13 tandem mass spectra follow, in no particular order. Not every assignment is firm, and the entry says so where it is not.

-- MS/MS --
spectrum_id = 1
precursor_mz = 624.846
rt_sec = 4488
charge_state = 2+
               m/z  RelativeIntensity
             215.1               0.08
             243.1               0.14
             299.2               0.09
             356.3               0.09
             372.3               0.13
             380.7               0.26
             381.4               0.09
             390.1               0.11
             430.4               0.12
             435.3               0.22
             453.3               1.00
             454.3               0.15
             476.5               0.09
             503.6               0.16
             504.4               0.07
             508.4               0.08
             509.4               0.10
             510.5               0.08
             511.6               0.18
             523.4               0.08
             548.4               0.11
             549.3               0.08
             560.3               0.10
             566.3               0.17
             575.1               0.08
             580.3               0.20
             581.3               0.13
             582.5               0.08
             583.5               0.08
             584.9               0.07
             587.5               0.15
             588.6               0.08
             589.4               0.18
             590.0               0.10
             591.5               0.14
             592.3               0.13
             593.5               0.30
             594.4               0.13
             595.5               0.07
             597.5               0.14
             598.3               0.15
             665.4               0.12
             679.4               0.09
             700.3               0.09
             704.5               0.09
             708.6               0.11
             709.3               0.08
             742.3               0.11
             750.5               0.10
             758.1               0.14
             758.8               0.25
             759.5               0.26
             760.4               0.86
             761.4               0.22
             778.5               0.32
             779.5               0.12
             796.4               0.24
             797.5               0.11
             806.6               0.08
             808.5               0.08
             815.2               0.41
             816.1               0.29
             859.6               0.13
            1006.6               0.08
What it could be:
1) ELFVHGLPGSGK(+8) (99%)
Annotated peaks:
mz,ion
299.2,y3
356.3,y4
453.3,y5
566.3,y6
760.4,y8
380.7,y8++
859.6,y9
430.4,y9++
1006.6,y10
560.3,y11++
243.1,b2
390.1,b3
796.4,b7
435.3,y5-H2O
665.4,b6-H2O
778.5,b7-H2O
215.1,a2
598.3,a5
454.3,y5 iso1
761.4,y8 iso1
779.5,b7-H2O iso1
797.5,b7 iso1

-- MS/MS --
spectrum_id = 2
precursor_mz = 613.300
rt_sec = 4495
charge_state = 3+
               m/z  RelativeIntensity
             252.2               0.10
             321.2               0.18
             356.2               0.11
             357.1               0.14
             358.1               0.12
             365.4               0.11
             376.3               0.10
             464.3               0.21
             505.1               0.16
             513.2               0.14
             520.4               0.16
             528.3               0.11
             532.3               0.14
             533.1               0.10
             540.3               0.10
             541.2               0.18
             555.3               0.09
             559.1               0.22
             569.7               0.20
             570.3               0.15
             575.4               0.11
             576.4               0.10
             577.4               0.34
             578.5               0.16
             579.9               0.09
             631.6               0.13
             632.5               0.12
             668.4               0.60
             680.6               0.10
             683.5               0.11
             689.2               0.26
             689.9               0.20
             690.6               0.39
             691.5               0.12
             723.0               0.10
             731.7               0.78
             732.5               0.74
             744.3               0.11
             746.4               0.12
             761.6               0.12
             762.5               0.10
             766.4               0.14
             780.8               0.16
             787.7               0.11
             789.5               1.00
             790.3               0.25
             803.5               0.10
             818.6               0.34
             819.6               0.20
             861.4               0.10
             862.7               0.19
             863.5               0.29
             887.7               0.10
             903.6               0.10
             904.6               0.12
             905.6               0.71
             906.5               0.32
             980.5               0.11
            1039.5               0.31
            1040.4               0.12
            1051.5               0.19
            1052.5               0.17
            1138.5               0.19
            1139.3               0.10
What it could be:
1) IM(ox)DPNIVGSEHYDVAR(+6) (99%)
Annotated peaks:
mz,ion
252.2,y2
766.4,y6
1039.5,y9
520.4,y9++
1138.5,y10
731.7,y13++
789.5,y14++
376.3,b3
744.3,b13++
1040.4,y9 iso1
1139.3,y10 iso1

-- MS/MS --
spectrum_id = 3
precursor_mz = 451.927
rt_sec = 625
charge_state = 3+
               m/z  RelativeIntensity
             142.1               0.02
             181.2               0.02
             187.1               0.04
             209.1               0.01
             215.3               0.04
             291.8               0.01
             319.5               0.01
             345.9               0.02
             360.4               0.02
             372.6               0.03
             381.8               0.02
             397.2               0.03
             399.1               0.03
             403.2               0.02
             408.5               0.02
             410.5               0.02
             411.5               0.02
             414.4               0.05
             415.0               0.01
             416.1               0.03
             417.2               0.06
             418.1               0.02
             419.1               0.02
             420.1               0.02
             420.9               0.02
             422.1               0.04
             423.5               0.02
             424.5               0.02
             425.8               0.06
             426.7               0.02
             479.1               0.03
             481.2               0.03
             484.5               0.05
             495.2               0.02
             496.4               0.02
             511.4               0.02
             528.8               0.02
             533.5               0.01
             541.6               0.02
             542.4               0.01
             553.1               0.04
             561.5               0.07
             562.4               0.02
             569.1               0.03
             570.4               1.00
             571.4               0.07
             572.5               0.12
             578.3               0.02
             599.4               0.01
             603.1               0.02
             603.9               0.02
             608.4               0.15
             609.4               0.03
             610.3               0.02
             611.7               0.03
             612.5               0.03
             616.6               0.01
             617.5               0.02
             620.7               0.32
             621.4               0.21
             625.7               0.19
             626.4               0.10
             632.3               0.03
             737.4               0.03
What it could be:
1) LTGNK(+4)VQQYHR(+6) (99%)
Annotated peaks:
mz,ion
481.2,y3
737.4,y5
570.4,y9++
620.7,y10++
215.3,b2
617.5,b6
187.1,a2

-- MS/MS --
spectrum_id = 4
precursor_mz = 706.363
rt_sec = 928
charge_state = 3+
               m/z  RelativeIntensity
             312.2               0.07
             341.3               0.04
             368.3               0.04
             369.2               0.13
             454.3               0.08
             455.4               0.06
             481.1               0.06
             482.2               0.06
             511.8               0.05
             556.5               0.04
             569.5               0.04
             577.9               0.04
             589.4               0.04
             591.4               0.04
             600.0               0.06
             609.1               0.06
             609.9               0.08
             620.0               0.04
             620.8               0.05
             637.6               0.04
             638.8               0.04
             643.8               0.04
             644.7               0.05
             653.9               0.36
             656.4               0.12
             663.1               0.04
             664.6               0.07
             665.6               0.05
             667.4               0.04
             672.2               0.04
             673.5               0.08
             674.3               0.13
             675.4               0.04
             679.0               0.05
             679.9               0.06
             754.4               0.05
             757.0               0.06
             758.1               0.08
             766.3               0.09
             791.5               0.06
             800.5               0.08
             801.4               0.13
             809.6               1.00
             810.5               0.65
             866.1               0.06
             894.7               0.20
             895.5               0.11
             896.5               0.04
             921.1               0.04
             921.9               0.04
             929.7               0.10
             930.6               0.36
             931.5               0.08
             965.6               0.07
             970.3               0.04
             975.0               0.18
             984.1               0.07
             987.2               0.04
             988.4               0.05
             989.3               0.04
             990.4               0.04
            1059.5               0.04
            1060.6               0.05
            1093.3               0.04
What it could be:
1) QEAGISEGQGTAGEEEEK(+4)K(+4)K(+4) (99%)
Annotated peaks:
mz,ion
1059.5,y9
766.3,y14++
809.6,y15++
894.7,y17++
930.6,y18++
984.1,b19++
312.2,b3-NH3
369.2,b4-NH3
975.0,b19-H2O++
656.4,y5-NH3 or b19+++

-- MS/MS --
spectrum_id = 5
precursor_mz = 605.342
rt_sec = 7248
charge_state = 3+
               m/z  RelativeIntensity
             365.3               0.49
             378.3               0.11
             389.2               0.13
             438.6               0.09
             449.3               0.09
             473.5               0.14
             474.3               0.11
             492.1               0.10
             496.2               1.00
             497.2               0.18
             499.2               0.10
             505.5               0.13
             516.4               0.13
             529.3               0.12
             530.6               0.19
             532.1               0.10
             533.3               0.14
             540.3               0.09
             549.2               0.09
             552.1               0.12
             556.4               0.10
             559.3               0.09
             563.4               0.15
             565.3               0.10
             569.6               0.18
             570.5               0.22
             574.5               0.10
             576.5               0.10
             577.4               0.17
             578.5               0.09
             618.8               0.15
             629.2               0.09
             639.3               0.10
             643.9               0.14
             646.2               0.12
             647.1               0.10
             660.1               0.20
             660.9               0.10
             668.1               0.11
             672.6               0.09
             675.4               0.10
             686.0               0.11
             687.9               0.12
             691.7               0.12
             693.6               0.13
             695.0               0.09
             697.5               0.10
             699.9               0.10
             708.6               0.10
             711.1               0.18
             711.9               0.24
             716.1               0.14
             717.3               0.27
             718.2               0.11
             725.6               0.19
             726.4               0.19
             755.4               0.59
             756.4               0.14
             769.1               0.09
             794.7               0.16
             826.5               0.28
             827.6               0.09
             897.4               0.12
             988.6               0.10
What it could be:
1) IK(+4)NPFLSLAAC(cam)VMPSR(+6) (90%)
Annotated peaks:
mz,ion
365.3,y3
496.2,y4
755.4,y6
826.5,y7
897.4,y8
449.3,y8++
549.2,y10++
988.6,b9
530.6,b10++
660.1,b12++
725.6,b13++
497.2,y4 iso1
756.4,y6 iso1
827.6,y7 iso1

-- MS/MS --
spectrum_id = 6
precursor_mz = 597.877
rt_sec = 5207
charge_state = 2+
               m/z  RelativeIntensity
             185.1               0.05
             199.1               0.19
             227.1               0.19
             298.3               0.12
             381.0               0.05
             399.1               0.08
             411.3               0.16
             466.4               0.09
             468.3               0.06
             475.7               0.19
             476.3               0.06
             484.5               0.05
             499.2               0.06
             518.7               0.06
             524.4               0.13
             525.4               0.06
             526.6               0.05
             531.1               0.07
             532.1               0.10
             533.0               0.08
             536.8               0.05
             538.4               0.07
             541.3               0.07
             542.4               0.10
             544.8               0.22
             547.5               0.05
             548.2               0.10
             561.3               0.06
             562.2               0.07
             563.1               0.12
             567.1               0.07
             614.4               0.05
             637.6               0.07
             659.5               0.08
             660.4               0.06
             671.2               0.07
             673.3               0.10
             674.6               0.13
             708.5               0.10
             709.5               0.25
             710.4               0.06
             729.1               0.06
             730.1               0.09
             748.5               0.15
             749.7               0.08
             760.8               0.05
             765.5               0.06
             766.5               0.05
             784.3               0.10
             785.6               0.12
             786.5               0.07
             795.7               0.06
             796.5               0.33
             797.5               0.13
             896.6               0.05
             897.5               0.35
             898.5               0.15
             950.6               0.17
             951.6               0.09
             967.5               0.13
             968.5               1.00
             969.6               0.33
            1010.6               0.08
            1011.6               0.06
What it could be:
1) IIATSQGLLIR(+10) (99%)
Annotated peaks:
mz,ion
185.1,y1
411.3,y3
524.4,y4
709.5,y6
796.5,y7
897.5,y8
968.5,y9
227.1,b2
614.4,b6
1010.6,b10
950.6,y9-H2O
468.3,b5-H2O
199.1,a2
298.3,y2 or b3
399.1,y7++ or b4
710.4,y6 iso1
797.5,y7 iso1
898.5,y8 iso1
969.6,y9 iso1
1011.6,b10 iso1

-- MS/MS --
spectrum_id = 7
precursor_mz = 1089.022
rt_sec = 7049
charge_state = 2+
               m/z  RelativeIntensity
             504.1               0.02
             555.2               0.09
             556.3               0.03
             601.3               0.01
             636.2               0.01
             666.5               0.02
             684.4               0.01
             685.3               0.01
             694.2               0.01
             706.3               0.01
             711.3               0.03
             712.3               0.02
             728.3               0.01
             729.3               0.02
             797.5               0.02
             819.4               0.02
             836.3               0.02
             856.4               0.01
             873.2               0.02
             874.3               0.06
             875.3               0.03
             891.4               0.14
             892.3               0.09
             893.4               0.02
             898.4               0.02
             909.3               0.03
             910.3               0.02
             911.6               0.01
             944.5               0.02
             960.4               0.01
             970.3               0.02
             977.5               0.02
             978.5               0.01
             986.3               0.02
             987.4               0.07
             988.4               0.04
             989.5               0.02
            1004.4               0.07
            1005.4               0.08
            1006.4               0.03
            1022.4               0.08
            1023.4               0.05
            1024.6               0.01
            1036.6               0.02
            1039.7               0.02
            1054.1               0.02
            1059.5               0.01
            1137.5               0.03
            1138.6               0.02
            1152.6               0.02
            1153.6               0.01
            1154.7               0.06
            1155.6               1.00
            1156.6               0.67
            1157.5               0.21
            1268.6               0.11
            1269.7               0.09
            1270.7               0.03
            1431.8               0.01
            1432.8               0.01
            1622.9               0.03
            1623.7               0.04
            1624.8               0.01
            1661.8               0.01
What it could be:
1) SVSDQDNYIPC(cam)TLEPVFGK(+8) (90%)
Annotated peaks:
mz,ion
555.2,y5
898.4,y8
1155.6,y10
1268.6,y11
909.3,b8
1022.4,b9
666.5,y6-H2O
1137.5,y10-H2O
891.4,b8-H2O
1004.4,b9-H2O
1005.4,b9-NH3
556.3,y5 iso1
910.3,b8 iso1
1006.4,b9-NH3 iso1
1023.4,b9 iso1
1156.6,y10 iso1
1269.7,y11 iso1

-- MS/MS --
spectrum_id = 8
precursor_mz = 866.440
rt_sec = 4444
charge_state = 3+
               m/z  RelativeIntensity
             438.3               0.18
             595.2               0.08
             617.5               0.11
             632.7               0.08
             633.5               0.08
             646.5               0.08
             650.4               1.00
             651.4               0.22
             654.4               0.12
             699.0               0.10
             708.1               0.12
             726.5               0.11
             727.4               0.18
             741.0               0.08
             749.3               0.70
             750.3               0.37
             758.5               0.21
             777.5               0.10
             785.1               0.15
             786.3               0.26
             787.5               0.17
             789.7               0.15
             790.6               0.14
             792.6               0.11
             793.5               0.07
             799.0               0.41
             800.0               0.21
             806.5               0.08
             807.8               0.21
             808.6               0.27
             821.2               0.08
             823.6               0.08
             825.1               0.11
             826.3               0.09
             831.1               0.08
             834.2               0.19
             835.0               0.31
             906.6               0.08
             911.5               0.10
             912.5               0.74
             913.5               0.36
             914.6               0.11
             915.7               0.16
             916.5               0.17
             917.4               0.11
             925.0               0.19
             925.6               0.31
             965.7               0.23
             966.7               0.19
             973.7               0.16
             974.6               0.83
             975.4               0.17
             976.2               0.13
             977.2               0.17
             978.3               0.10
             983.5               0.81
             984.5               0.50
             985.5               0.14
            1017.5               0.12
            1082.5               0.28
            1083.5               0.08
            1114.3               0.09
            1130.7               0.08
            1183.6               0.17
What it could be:
1) K(+4)THIQDNHDGTYTVAYVPDVTGR(+6) (90%)
Annotated peaks:
mz,ion
438.3,y4
650.4,y6
749.3,y7
912.5,y8
983.5,y9
1082.5,y10
1183.6,y11
1114.3,y20++
727.4,b6
708.1,b12++
758.5,b13++
925.0,b16++
974.6,b17++
595.2,b5-NH3
823.6,b7-H2O
799.0,b14-H2O++
651.4,y6 iso1
750.3,y7 iso1
913.5,y8 iso1
984.5,y9 iso1
1083.5,y10 iso1

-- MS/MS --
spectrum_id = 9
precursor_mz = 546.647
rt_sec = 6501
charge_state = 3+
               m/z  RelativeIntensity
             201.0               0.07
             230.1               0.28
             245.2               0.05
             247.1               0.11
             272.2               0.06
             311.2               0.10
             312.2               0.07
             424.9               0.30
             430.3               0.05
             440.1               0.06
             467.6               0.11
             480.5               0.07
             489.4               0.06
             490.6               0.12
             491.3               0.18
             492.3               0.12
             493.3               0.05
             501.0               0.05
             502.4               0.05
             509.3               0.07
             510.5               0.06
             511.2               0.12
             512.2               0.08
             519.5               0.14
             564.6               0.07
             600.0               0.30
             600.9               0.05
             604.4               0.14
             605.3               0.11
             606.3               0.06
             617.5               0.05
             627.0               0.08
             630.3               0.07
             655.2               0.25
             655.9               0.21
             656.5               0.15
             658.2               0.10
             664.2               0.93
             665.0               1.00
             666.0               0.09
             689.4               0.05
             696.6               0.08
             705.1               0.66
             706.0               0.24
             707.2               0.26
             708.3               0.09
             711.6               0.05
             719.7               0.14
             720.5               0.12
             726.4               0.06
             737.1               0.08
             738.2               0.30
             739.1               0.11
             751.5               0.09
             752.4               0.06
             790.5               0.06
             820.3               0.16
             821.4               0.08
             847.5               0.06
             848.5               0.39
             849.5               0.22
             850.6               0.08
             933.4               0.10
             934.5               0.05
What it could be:
1) YM(ox)EAFK(+4)PFLGIGLK(+4) (99%)
Annotated peaks:
mz,ion
491.3,y5
604.4,y6
751.5,y7
848.5,y8
424.9,y8++
564.6,y10++
600.0,y11++
664.2,y12++
738.2,y13++
311.2,b2
440.1,b3
511.2,b4
658.2,b5
790.5,b6
849.5,y8 iso1

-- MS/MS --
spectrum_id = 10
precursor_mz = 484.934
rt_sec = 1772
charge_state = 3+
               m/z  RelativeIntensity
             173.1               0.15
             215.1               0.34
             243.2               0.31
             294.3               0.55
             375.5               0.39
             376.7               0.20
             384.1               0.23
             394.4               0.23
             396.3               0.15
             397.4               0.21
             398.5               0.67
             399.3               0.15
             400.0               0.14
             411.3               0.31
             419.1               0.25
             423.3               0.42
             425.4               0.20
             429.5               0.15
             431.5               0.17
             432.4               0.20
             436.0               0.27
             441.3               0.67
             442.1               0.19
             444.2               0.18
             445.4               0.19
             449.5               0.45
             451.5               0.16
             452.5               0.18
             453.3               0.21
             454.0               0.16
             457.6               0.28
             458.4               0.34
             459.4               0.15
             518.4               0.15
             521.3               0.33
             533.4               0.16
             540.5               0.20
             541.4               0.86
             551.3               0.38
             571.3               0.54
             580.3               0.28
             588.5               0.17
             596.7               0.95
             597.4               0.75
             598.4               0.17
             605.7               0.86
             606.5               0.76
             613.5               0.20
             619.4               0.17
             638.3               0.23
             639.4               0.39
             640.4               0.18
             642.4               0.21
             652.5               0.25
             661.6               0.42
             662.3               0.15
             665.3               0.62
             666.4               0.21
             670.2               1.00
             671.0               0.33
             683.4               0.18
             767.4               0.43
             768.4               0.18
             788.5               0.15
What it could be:
1) LEEHFK(+4)NQELR(+6) (99%)
Annotated peaks:
mz,ion
294.3,y2
423.3,y3
551.3,y4
665.3,y5
541.4,y8++
605.7,y9++
670.2,y10++
243.2,b2
788.5,b6
580.3,b9++
533.4,y4-H2O
638.3,b5-H2O
215.1,a2
666.4,y5 iso1

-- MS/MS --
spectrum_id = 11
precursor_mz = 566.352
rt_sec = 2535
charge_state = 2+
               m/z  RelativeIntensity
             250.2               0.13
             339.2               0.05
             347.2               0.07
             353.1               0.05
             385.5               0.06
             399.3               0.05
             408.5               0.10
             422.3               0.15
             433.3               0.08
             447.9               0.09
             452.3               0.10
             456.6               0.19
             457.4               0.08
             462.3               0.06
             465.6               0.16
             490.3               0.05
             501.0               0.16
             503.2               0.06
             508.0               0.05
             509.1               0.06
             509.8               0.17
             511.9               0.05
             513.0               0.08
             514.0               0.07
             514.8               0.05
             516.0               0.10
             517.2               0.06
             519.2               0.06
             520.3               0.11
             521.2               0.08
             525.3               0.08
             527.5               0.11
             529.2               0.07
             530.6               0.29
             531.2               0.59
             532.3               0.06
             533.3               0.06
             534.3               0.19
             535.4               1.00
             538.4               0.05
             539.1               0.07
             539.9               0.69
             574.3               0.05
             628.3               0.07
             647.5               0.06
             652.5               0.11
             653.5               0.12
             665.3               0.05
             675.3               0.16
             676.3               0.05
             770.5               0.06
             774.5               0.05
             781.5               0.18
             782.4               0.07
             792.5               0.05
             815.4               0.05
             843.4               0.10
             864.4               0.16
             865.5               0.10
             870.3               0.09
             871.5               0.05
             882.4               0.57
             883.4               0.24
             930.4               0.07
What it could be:
1) LK(+8)TEAEIALK(+8) (99%)
Annotated peaks:
mz,ion
339.2,y3
452.3,y4
652.5,y6
781.5,y7
882.4,y8
509.8,y9++
250.2,b2
864.4,b8
501.0,y9-H2O++
462.3,b4-H2O
533.3,b5-H2O
534.3,b5-NH3
782.4,y7 iso1
883.4,y8 iso1

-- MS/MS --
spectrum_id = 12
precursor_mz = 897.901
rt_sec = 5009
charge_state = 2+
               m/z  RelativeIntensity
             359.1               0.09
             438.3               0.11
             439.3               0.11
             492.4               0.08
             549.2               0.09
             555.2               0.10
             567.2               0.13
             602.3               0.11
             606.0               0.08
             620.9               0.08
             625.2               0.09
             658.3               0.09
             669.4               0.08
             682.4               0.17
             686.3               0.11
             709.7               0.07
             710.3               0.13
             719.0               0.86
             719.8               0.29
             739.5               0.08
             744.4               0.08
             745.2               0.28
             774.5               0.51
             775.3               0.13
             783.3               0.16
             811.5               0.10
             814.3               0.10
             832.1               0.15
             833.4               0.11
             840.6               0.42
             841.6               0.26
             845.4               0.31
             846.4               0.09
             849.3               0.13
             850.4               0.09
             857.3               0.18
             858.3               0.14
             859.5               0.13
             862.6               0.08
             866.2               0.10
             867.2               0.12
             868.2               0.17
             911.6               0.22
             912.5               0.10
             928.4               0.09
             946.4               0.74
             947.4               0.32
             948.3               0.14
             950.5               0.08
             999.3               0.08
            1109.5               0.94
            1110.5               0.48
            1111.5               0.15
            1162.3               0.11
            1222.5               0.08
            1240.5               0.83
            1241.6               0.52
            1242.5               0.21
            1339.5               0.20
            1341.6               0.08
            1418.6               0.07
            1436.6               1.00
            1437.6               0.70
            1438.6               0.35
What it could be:
1) N(deam)NEPVMYTYDEYKK (55%)
2) NN(deam)EPVMYTYDEYKK (45%)
The peaks do not settle the modification site.
Annotated peaks, taking the likeliest candidate:
mz,ion
438.3,y3
567.2,y4
682.4,y5
845.4,y6
946.4,y7
1109.5,y8
1240.5,y9
620.9,y9++
1339.5,y10
1436.6,y11
719.0,y11++
783.3,y12++
840.6,y13++
359.1,b3
555.2,b5
686.3,b6
849.3,b7
950.5,b8
549.2,y4-H2O
928.4,y7-H2O
1222.5,y9-H2O
1418.6,y11-H2O
709.7,y11-H2O++
658.3,a6
846.4,y6 iso1
947.4,y7 iso1
1110.5,y8 iso1
1241.6,y9 iso1
1437.6,y11 iso1

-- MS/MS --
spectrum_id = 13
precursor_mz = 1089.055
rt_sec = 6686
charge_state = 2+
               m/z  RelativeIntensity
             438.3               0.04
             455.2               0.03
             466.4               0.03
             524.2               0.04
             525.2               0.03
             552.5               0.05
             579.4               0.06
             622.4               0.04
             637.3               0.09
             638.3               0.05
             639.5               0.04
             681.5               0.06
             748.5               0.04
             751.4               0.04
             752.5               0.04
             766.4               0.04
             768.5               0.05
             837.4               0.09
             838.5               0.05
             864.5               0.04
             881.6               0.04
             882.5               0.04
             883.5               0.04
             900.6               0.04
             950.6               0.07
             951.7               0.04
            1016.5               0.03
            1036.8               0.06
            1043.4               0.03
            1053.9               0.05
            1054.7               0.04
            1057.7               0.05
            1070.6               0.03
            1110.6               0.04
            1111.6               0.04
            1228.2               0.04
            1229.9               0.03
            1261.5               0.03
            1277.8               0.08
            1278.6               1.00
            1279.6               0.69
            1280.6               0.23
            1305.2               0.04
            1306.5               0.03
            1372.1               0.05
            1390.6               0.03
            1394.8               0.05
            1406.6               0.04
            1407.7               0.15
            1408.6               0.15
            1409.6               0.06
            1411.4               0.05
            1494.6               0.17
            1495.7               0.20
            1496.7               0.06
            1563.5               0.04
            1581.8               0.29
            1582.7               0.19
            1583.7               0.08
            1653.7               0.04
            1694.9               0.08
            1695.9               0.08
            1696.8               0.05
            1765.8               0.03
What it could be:
1) IIANALSSEPAC(cam)LAEIEEDK(+4) (99%)
Annotated peaks:
mz,ion
524.2,y4
637.3,y5
766.4,y6
837.4,y7
950.6,y8
1110.6,y9
1278.6,y11
1407.7,y12
1494.6,y13
1581.8,y14
1694.9,y15
1653.7,b16
1390.6,y12-NH3
466.4,b5-NH3
579.4,b6-NH3
752.5,b8-H2O
881.6,b9-H2O
882.5,b9-NH3
1394.8,b14-NH3
455.2,a5
638.3,y5 iso1
838.5,y7 iso1
951.7,y8 iso1
1111.6,y9 iso1
1279.6,y11 iso1
1408.6,y12 iso1
1582.7,y14 iso1
1695.9,y15 iso1

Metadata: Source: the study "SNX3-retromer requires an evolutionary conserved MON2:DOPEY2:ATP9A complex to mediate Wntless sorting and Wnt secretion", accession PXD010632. The biological source of the sample is Homo sapiens. The study identifies interaction partners of the retromer-associated sorting nexin SNX3 in human cells to understand how SNX3-retromer sorts the Wnt chaperone Wntless. GFP, GFP-SNX3 and GFP-SNX12 expressing RPE-1 cells were SILAC-labelled, immunoisolated with GFP traps, pooled and analysed together in one multiplexed LC-MS/MS dataset. The sample: strain: RPE-1; material: cell lysate; extract: GFP nanotrap immunoprecipitation; silac channels: GFP (light), GFP-SNX3 (medium), GFP-SNX12 (heavy). The proteins were cleaved with trypsin. Mass spectrometer: LTQ Orbitrap Velos. Fragmentation method: CID. MS2 resolution: low (0.5 m/z tolerance).